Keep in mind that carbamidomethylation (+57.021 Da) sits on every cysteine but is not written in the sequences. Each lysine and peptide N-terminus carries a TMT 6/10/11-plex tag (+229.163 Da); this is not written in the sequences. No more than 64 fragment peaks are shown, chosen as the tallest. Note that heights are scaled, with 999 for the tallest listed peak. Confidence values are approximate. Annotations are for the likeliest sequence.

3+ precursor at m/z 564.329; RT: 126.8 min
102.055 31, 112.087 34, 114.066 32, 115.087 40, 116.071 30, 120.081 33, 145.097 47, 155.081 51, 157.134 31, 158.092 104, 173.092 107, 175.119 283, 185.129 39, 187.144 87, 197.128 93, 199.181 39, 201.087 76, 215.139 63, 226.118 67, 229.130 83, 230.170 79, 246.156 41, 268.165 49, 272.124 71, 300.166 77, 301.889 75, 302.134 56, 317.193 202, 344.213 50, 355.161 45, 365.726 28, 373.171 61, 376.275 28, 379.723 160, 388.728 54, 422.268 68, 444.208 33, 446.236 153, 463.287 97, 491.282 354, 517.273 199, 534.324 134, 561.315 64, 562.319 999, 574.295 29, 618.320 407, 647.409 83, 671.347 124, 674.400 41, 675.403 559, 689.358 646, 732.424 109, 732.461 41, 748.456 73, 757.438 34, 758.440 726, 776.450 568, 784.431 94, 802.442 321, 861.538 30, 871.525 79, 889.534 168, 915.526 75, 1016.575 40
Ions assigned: 102.055 [imm E], 112.087 [imm R-NH3], 120.081 [imm F], 145.097 [int AT-CO], 155.081 [int AT-H2O], 157.134 [int AL-CO], 158.092 [y1-NH3], 173.092 [int AT], 175.119 [y1], 185.129 [int AL], 187.144 [int LT-CO], 197.128 [int LT-H2O], 201.087 [int AE], 215.139 [int LT], 229.130 [y2-NH3], 230.170 [intact tag], 246.156 [y2], 272.124 [int AEA], 300.166 [y3-NH3], 302.134 [int TAE], 317.193 [y3], 344.213 [b2], 373.171 [int ATAE], 446.236 [y4], 463.287 [a3], 491.282 [b3], 517.273 [y5], 534.324 [a4], 562.319 [b4], 618.320 [y6], 647.409 [a5], 671.347 [y7-H2O], 675.403 [b5], 689.358 [y7], 748.456 [a6], 758.440 [b6-H2O], 776.450 [b6], 784.431 [y8-H2O], 802.442 [y8], 861.538 [a7], 871.525 [b7-H2O], 889.534 [b7], 915.526 [y9], 1016.575 [y10]
Candidate: GGFALTLLATAEAAR - confident
Modifications: only the fixed ones
Molecular formula: C73[13C]4H128N19[15N]O22
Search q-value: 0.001
Source protein: Junctophilin-2 (Jph2, Q9ET78)
Residues: 195-209
Precursor neutral mass: 1689.965 Da
Residues the ladder does not order: G1-G2

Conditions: Taxon: Mus musculus. Enzyme: trypsin. The fragmentation method was HCD, and the measurements were made on Q Exactive HF.